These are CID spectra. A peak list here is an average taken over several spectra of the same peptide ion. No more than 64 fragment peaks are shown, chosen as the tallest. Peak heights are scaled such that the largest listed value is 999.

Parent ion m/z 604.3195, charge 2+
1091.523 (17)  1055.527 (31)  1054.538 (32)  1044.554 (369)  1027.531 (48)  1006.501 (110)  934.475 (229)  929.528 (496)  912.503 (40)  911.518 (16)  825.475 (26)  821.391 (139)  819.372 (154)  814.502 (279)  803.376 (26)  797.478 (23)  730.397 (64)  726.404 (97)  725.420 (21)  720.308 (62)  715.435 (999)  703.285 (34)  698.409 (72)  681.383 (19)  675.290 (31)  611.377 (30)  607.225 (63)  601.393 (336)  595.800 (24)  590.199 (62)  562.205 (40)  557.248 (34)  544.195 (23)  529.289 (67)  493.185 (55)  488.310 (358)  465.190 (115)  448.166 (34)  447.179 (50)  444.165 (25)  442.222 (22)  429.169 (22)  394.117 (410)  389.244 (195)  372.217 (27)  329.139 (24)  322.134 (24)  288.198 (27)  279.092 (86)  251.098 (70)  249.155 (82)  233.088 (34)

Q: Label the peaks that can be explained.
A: 251.098: a2+ | 279.092: b2+ | 288.198: y2+ | 329.139: internal-DVN | 372.217: y3-NH3+ | 389.244: y3+ | 394.117: b3+ | 442.222: internal-DVNL | 444.165: internal-DDVN | 465.190: a4+ | 488.310: y4+ | 493.185: b4+ | 590.199: b5-NH3+ | 595.800: p-NH3++ | 601.393: y5+ | 607.225: b5+ | 698.409: y6-NH3+ | 703.285: b6-NH3+ | 715.435: y6+ | 720.308: b6+ | 797.478: y7-NH3+ | 814.502: y7+ | 819.372: b7+ | 911.518: y8-H2O+ | 912.503: y8-NH3+ | 929.528: y8+ | 1027.531: y9-NH3+ | 1044.554: y9+

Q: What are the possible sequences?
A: YDDVNLVTIR
Reliability: near certain
Other contenders: none found

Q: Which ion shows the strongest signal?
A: m/z 715.435 is assigned as y6+, that is, the last 6 residues (NLVTIR), charge 1+.